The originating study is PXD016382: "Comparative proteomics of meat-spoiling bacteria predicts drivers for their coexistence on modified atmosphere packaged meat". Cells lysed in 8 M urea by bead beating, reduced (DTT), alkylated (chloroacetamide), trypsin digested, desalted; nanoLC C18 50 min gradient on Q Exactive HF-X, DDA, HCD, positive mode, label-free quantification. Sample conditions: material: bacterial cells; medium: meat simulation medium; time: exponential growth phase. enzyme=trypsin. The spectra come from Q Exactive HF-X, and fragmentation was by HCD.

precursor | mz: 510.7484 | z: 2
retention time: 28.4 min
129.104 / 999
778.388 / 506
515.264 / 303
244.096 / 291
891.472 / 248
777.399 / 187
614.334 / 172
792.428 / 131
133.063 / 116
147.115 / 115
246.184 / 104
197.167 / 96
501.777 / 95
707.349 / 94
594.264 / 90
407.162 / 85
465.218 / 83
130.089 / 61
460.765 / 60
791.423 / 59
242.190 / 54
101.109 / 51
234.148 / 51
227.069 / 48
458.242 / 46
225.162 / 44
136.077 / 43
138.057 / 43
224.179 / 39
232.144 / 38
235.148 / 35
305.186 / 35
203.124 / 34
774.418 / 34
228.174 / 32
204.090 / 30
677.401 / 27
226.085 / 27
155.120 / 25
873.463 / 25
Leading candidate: DQYVGPEGR [0.99]
Modifications: none | Monoisotopic mass: 1019.4672 Da | Backbone bonds with an ion: 5 of 8 | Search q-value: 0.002 | Observed mass: 1019.482 Da | Peptide ends: one end was not made by the enzyme | Stretches of unproven order: D1-Q2, P6-E7, G8-R9
Annotation:
129.104 / 999 <none>
778.388 / 506 <none>
515.264 / 303 <y5>
244.096 / 291 <b2>
891.472 / 248 <none>
777.399 / 187 <y7>
614.334 / 172 <y6>
792.428 / 131 <none>
133.063 / 116 <none>
147.115 / 115 <none>
246.184 / 104 <none>
197.167 / 96 <none>
501.777 / 95 <none>
707.349 / 94 <none>
594.264 / 90 <none>
407.162 / 85 <b3>
465.218 / 83 <none>
130.089 / 61 <none>
460.765 / 60 <none>
791.423 / 59 <none>
242.190 / 54 <none>
101.109 / 51 <none>
234.148 / 51 <none>
227.069 / 48 <b2-NH3>
458.242 / 46 <y4>
225.162 / 44 <none>
136.077 / 43 <immonium Y>
138.057 / 43 <none>
224.179 / 39 <none>
232.144 / 38 <y2>
235.148 / 35 <none>
305.186 / 35 <none>
203.124 / 34 <none>
774.418 / 34 <none>
228.174 / 32 <none>
204.090 / 30 <none>
677.401 / 27 <none>
226.085 / 27 <b2-H2O>
155.120 / 25 <none>
873.463 / 25 <none>